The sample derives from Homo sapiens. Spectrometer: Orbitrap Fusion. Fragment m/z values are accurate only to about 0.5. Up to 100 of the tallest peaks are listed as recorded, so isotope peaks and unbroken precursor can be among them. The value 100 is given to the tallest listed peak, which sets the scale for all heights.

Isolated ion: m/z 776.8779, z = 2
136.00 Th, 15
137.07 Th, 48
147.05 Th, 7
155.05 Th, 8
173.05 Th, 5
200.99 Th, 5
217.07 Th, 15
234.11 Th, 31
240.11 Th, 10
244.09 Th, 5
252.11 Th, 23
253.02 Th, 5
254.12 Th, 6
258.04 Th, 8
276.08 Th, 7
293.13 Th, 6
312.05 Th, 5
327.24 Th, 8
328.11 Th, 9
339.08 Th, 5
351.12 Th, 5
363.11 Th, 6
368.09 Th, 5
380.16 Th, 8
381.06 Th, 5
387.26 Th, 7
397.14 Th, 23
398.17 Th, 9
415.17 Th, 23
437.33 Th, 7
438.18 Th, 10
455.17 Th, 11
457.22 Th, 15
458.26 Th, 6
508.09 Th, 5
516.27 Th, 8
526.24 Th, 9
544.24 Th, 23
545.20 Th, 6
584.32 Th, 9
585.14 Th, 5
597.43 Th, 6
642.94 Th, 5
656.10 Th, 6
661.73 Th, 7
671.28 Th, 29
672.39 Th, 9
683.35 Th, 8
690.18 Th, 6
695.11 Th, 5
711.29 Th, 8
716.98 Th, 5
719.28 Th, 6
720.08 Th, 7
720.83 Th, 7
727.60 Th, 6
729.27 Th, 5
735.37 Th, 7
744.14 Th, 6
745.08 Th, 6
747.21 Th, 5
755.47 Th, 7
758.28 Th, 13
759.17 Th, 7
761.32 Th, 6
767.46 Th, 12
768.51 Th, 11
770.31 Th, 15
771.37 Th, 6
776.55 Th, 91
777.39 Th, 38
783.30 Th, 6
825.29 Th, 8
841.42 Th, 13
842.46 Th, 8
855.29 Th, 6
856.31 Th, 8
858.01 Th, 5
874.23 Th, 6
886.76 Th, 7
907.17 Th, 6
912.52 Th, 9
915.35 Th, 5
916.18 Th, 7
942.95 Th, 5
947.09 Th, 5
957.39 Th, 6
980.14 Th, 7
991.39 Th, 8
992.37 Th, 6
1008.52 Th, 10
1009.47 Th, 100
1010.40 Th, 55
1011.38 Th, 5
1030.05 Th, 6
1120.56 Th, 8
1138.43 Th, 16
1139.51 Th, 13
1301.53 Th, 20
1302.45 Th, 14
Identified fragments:
| m/z | ion |
|---|---|
| 155.05 | y1 |
| 327.24 | y3 |
| 455.17 | y4 |
| 584.32 | y5 |
| 671.28 | y6 |
| 770.31 | y7 |
| 841.42 | y8 |
| 912.52 | y9 |
| 457.22 | y9^2 |
| 1009.47 | y10 |
| 1138.43 | y11 |
| 1301.53 | y12 |
| 252.11 | b2 |
| 415.17 | b3 |
| 544.24 | b4 |
| 783.30 | b7 |
| 137.07 | y1-H2O |
| 438.18 | y4-NH3 |
| 991.39 | y10-H2O |
| 1120.56 | y11-H2O |
| 234.11 | b2-H2O |
| 397.14 | b3-H2O |
| 526.24 | b4-H2O |
| 387.26 | a3 |
| 516.27 | a4 |
| 136.00 | immonium Y |
| 545.20 | b4 iso1 |
| 672.39 | y6 iso1 |
| 771.37 | y7 iso1 |
| 842.46 | y8 iso1 |
| 1010.40 | y10 iso1 |
| 1139.51 | y11 iso1 |
| 1302.45 | y12 iso1 |
Best candidate: DK(+8)YEPAAVSEQGDK(+8)
ID confidence: confident, 99%
Competing matches: none close
Mods: a heavy SILAC label on K2 and a heavy SILAC label on K14
Calculated monoisotopic mass: 1551.7388 Da
Error: +1.6 ppm
Matched intensity: 52%
Protein match: Sodium/potassium-transporting ATPase subunit alpha-1 (ATP1A1, P05023)
Residues: 8-21
Measured neutral mass: 1551.741 Da
Order taken from the database: D1-K2, G12-D13